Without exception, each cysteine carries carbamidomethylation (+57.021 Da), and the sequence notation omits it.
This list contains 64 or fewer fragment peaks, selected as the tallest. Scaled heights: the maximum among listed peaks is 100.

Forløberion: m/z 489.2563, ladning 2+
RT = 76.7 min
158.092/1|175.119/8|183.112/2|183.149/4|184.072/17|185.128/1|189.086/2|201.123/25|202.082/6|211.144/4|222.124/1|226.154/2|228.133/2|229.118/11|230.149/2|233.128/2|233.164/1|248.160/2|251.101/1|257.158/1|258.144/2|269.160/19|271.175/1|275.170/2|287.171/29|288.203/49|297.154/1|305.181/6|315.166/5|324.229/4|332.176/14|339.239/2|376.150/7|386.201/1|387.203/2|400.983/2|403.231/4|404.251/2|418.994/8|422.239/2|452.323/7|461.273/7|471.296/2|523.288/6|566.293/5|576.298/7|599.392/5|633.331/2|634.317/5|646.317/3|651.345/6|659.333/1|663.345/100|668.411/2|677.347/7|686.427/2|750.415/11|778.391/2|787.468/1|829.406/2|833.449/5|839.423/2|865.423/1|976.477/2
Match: GSGIPYDIR
Match probability: 0.99
Formula: C43H68N12O14
Calculated monoisotopic mass: 976.4978 Da
Precursor error: +0.3 ppm
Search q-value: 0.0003
Taxon: Aquifex aeolicus
Residues the ladder does not order: G1-S2
Assignments:
158.092/1 y1-NH3|175.119/8 y1|183.112/2 ?|183.149/4 internal IP-CO|184.072/17 b3-H2O|185.128/1 ?|189.086/2 ?|201.123/25 ?|202.082/6 b3|211.144/4 internal IP|222.124/1 ?|226.154/2 ?|228.133/2 ?|229.118/11 ?|230.149/2 ?|233.128/2 ?|233.164/1 ?|248.160/2 ?|251.101/1 ?|257.158/1 ?|258.144/2 internal SGI|269.160/19 ?|271.175/1 y2-NH3|275.170/2 ?|287.171/29 a4|288.203/49 y2|297.154/1 b4-H2O|305.181/6 ?|315.166/5 b4|324.229/4 ?|332.176/14 y5(2+)|339.239/2 ?|376.150/7 internal PYD|386.201/1 y3-NH3|387.203/2 ?|400.983/2 ?|403.231/4 y3|404.251/2 ?|418.994/8 ?|422.239/2 ?|452.323/7 ?|461.273/7 ?|471.296/2 ?|523.288/6 ?|566.293/5 y4|576.298/7 ?|599.392/5 ?|633.331/2 ?|634.317/5 ?|646.317/3 y5-NH3|651.345/6 ?|659.333/1 ?|663.345/100 y5|668.411/2 ?|677.347/7 ?|686.427/2 ?|750.415/11 ?|778.391/2 ?|787.468/1 ?|829.406/2 ?|833.449/5 y7|839.423/2 ?|865.423/1 ?|976.477/2 ?
Probable co-eluting peptide: DLVQTFQK [z=2] - b2 229.118, y2 275.170, y3 422.239, y4 523.288, y5 651.345, y6 750.415

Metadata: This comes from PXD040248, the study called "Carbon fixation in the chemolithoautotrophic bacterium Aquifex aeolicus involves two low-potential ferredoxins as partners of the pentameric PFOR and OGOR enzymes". The sample comes from Aquifex aeolicus. Experimental condition: strain: VF5; material: cells; medium: SME mineral medium with thiosulfate under H2/CO2; time: late exponential phase; extract: total protein extract (5% SDS), S-Trap digestion. Digestion enzyme: trypsin. Spectra were recorded on Q Exactive using HCD fragmentation.